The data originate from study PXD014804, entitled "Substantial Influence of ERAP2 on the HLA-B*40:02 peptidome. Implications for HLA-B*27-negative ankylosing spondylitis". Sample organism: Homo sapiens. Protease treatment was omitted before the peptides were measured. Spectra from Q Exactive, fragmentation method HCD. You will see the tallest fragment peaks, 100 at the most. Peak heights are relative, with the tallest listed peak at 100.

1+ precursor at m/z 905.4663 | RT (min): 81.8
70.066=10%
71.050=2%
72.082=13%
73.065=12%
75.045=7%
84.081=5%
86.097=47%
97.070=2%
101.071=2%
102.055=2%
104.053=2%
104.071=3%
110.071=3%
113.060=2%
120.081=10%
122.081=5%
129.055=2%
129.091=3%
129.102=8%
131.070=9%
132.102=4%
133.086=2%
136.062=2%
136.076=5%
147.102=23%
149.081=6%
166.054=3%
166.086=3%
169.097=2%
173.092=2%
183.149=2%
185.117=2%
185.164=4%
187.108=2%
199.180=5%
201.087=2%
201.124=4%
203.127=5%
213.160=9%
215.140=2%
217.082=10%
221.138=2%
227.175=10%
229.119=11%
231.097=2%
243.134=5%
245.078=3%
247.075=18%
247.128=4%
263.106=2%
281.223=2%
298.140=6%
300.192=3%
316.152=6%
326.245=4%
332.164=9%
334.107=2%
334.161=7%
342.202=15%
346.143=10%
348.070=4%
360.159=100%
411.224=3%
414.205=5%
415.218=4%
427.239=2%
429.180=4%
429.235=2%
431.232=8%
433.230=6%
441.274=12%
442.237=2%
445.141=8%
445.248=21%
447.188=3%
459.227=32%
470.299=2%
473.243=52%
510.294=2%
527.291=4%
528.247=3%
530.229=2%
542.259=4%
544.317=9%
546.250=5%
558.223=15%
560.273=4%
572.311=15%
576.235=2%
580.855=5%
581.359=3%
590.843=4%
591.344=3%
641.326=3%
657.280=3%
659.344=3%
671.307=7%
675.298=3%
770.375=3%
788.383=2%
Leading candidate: MDIIVSEV
Match probability: 98%
Elemental formula: C39H68N8O14S; Error: +1.6 ppm; From protein: DNA-directed RNA polymerase II subunit RPB2 (POLR2B, P30876); Position in protein: 594-601; Organism: Homo sapiens; Order not fixed by the main ion series: M1-D2
Interpreted peaks: 360.159 -> b3 | 473.243 -> b4 | 86.097 -> imm. L/I | 445.248 -> a4 | 247.075 -> b2 | 572.311 -> b5 | 342.202 -> int DII | 72.082 -> imm. V | 441.274 -> int DIIV | 229.119 -> y2-H2O | 544.317 -> a5 | 332.164 -> a3 | 334.161 -> y3 | 433.230 -> y4 | 316.152 -> y3-H2O | 247.128 -> y2 | 415.218 -> y4-H2O | 326.245 -> int IIV | 659.344 -> b6 | 770.375 -> b7-H2O | 300.192 -> int IVS | 429.235 -> int IVSE | 102.055 -> imm. E | 104.053 -> imm. M | 788.383 -> b7